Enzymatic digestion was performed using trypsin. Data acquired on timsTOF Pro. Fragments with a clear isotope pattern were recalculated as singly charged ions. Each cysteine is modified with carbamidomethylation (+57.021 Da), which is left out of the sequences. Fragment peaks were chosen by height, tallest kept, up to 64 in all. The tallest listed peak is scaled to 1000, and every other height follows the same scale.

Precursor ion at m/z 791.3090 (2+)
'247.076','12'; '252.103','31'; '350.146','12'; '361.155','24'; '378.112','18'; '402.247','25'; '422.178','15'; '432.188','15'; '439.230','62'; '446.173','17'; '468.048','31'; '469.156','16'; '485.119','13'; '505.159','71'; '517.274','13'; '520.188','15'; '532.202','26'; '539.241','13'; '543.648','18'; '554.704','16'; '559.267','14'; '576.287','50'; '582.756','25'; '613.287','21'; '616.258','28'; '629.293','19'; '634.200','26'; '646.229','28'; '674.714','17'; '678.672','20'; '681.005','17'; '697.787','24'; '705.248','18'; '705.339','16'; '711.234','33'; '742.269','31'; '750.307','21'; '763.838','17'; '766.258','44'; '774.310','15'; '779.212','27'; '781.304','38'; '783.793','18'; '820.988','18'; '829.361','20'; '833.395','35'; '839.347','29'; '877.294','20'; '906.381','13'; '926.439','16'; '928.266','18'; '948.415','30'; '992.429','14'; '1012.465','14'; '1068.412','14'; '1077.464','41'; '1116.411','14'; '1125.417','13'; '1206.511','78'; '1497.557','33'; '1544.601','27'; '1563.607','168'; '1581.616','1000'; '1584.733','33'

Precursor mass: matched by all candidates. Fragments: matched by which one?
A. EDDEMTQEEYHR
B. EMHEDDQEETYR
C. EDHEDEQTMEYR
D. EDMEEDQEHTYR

The answer is EDMEEDQEHTYR, option D. How many b and y ions does each candidate match? 0 for A, 1 for B, 0 for C and 11 for D.

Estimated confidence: 99%
Annotation:
* 439.230 = y3
* 576.287 = y4
* 705.339 = y5
* 833.395 = y6
* 948.415 = y7
* 1077.464 = y8
* 539.241 = y8^2+
* 1206.511 = y9
* 505.159 = b4
* 634.200 = b5
* 877.294 = b7
* 559.267 = y4-NH3
* 1581.616 = prec